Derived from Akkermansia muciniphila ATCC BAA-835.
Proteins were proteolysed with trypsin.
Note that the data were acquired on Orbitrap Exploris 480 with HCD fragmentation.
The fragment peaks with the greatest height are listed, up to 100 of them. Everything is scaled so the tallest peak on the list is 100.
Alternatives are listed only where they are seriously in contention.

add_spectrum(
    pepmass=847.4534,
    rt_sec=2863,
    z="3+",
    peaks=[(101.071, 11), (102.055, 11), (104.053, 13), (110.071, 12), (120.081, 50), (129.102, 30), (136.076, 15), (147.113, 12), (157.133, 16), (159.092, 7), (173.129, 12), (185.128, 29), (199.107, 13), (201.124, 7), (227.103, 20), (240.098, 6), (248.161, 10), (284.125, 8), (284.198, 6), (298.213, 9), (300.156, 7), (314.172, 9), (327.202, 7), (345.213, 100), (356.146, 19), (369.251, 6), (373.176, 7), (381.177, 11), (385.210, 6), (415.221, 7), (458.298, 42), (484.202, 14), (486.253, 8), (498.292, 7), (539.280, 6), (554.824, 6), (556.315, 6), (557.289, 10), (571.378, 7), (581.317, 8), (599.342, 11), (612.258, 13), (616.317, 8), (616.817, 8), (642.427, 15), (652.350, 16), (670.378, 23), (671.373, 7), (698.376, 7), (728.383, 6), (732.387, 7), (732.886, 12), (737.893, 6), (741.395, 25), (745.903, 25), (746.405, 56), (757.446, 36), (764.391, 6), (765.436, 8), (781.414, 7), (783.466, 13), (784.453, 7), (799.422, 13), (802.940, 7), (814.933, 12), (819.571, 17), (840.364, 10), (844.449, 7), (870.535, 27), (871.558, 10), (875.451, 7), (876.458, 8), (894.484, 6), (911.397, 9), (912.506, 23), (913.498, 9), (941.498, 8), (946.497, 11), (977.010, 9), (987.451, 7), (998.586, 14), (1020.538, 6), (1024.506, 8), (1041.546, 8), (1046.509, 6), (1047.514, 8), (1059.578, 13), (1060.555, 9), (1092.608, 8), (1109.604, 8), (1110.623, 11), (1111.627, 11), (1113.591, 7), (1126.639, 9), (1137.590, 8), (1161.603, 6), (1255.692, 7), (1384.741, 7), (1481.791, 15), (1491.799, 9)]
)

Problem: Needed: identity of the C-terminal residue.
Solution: Residue: lysine (K).

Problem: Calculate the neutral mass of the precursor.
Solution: 2539.338 Da, the result of (m/z minus 1.00728) times 3.

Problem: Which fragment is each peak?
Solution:
m/z 345.213: y(3)
m/z 120.081: Imm-F
m/z 458.298: y(4)
m/z 757.446: y(7)
m/z 129.102: y(1)-H2O
m/z 185.128: b(2)
m/z 870.535: y(8)
m/z 741.395: y(13)++
m/z 912.506: b(9)
m/z 670.378: b(7)
m/z 227.103: internal-PE
m/z 356.146: internal-PEE
m/z 157.133: a(2)
m/z 642.427: y(6)
m/z 1481.791: y(13)
m/z 998.586: y(9)
m/z 484.202: internal-PEEQ
m/z 199.107: internal-PT
m/z 783.466: b(8)
m/z 1059.578: b(10)
m/z 732.886: y(13)-NH3++
m/z 147.113: y(1)
m/z 814.933: y(14)++
m/z 599.342: b(6)
m/z 102.055: Imm-E
m/z 101.071: Imm-Q
m/z 248.161: y(2)
m/z 314.172: internal-LAE
m/z 298.213: b(3)
m/z 1126.639: y(10)
m/z 300.156: internal-LDA
m/z 373.176: internal-AETA
m/z 1255.692: y(11)
m/z 732.387: y(13)-H2O++
m/z 1384.741: y(12)
m/z 571.378: y(5)
m/z 498.292: b(5)
m/z 327.202: y(3)-H2O
m/z 415.221: internal-LAET
m/z 554.824: y(10)-H2O++
m/z 894.484: b(9)-H2O
m/z 385.210: internal-ALAE
m/z 369.251: b(4)

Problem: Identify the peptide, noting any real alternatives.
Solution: LALAETALEFPEEQQLDAILPTK
Confidence in the match: 0.99

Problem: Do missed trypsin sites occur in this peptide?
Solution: No.

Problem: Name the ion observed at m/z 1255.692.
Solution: Ion: y(11). m/z: 1255.692. Corresponds to the last 11 residues (EQQLDAILPTK), charge 1+.